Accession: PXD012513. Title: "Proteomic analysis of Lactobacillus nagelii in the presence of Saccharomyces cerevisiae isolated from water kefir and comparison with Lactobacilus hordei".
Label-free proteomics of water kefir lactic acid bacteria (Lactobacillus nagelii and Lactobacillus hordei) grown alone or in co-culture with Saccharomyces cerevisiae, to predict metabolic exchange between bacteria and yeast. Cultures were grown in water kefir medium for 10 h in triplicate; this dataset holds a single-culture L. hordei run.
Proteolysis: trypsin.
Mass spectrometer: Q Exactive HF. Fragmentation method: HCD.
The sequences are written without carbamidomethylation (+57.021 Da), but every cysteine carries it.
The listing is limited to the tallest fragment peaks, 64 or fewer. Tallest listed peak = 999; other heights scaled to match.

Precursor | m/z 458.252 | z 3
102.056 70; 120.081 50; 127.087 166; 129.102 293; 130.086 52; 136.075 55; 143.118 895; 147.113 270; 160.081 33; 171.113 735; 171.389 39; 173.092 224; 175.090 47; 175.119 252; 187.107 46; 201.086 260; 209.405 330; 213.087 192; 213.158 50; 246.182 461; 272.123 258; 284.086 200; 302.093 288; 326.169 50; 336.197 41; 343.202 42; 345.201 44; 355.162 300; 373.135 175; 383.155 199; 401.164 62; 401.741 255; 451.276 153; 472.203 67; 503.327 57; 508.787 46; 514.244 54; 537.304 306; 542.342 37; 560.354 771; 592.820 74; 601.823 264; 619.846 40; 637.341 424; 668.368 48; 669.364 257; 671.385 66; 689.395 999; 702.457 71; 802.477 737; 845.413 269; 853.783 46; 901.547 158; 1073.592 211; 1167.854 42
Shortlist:
1. VAEGDVLEGTVKR 65%
2. VAEGDVIEGTVKR 35%
Labelled peaks, taking the likeliest candidate: 102.06 (imm. E), 143.12 (a2), 171.11 (b2), 173.09 (internal-AE-CO), 175.12 (y1), 201.09 (internal-AE), 213.16 (internal-VL), 272.12 (internal-GDV), 336.20 (y6-H2O²⁺), 345.20 (y6²⁺), 373.14 (internal-AEGD), 401.16 (internal-EGDV), 401.74 (y7²⁺), 451.28 (y8²⁺), 472.20 (b5), 503.33 (y4), 508.79 (y9²⁺), 537.30 (y10²⁺), 542.34 (y5-H2O), 560.35 (y5), 592.82 (y11-H2O²⁺), 601.82 (y11²⁺), 637.34 (y12²⁺), 671.39 (y6-H2O), 689.40 (y6), 802.48 (y7), 901.55 (y8), 1073.59 (y10)